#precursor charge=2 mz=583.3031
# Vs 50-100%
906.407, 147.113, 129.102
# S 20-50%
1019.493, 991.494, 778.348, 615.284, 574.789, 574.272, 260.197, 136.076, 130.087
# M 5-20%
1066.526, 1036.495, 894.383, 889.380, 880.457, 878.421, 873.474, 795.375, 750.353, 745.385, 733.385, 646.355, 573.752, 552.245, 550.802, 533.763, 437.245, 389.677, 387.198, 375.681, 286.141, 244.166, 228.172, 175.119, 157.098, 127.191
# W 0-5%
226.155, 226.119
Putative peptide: RTENNYQLK
Confidence: firm, 99%
Modifications: none
Calculated mass: 1164.5887 Da
Precursor error: +2.5 ppm
Intensity explained: 69%
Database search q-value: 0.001
Neutral mass: 1164.592 Da
Assignments:
  129.102 y(1)-H2O
  130.087 y(1)-NH3
  136.076 imm(Y)
  147.113 y(1)
  260.197 y(2)
  387.198 b(3)
  389.677 b(6)^2+
  574.789 precursor-NH3^2+
  615.284 b(5)
  750.353 a(6)
  778.348 b(6)
  889.380 b(7)-NH3
  906.407 b(7)
  991.494 a(8)
  1019.493 b(8)

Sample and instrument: Peptides were generated by digestion with trypsin. Dissociation method: HCD.